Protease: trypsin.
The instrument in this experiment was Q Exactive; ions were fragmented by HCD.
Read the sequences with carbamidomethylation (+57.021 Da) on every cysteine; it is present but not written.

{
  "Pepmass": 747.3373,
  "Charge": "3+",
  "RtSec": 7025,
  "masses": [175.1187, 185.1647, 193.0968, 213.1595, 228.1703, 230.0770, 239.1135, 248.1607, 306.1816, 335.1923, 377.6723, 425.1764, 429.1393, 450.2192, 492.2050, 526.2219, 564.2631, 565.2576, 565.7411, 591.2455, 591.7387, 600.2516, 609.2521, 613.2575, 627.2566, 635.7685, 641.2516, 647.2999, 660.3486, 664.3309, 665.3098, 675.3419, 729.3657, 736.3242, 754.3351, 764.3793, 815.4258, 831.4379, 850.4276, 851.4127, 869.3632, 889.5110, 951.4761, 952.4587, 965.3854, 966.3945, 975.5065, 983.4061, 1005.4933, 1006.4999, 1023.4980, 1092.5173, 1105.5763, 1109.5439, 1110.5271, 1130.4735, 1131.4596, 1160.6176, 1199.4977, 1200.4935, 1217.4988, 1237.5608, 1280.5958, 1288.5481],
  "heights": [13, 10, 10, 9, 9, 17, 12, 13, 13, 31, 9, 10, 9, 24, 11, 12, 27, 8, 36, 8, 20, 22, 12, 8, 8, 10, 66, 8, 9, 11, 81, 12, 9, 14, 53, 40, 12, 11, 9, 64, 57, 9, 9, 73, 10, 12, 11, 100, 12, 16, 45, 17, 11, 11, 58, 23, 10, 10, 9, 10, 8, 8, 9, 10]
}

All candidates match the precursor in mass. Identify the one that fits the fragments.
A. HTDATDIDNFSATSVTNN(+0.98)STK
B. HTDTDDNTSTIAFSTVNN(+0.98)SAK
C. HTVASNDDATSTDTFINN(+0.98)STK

A; HTDATDIDNFSATSVTNN(+0.98)STK.

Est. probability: 0.95
Interpreted peaks:
mz,ion
248.1607,y2 +TK
335.1923,y3 +S
450.2192,y4 +N(+0.98)
564.2631,y5 +N
665.3098,y6 +T
764.3793,y7 +V
851.4127,y8 +S
952.4587,y9 +T
1023.4980,y10 +A
1110.5271,y11 +S
239.1135,b2 +HT
425.1764,b4 +DA
526.2219,b5 +T
641.2516,b6 +D
754.3351,b7 +I
377.6723,b7 2+
869.3632,b8 +D
983.4061,b9 +N
492.2050,b9 2+
1130.4735,b10 +F
565.7411,b10 2+
1217.4988,b11 +S
609.2521,b11 2+
1288.5481,b12 +A
647.2999,y6-H2O
1005.4933,y10-H2O
1092.5173,y11-H2O
736.3242,b7-H2O
1199.4977,b11-H2O
600.2516,b11-H2O 2+
635.7685,b12-H2O 2+
613.2575,a6
230.0770,internal-DN
1006.4999,y10-H2O M+1
1200.4935,b11-H2O M+1